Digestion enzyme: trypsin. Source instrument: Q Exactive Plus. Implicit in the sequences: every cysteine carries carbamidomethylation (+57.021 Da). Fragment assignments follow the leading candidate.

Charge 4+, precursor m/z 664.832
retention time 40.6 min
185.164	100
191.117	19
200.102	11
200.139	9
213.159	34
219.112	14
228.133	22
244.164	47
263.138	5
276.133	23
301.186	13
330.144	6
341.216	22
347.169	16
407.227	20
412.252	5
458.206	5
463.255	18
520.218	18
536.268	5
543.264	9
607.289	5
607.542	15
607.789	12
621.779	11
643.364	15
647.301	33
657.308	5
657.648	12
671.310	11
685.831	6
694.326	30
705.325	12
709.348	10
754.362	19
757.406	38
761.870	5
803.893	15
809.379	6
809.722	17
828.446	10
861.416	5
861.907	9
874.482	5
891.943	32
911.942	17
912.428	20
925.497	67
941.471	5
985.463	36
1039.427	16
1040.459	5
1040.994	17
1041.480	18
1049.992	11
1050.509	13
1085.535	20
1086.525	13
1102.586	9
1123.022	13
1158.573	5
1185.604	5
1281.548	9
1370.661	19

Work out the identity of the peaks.
301.19 → y3 +PGK
643.36 → y5 +WR
757.41 → y6 +N
828.45 → y7 +A
925.50 → y8 +P
463.26 → y8^2
1085.54 → y9 +C
543.26 → y9^2
1370.66 → y12 +GEV
685.83 → y12^2
754.36 → y13^2 +H
803.89 → y14^2 +V
536.27 → y14^3
861.42 → y15^2 +D
911.94 → y16^2 +T
985.46 → y17^2 +F
657.31 → y17^3
1123.02 → y19^2 +FQ
213.16 → b2 +LV
341.22 → b3 +Q
412.25 → b4 +A
1050.51 → b9
1040.99 → y18-17^2
185.16 → a2
191.12 → int. AF-28
200.10 → int. QA
200.14 → int. VQ-28
219.11 → int. AF
228.13 → int. VQ
276.13 → int. FQ
347.17 → int. QAF

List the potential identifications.
LVQAFQFTDVHGEVCPANWRPGK - near certain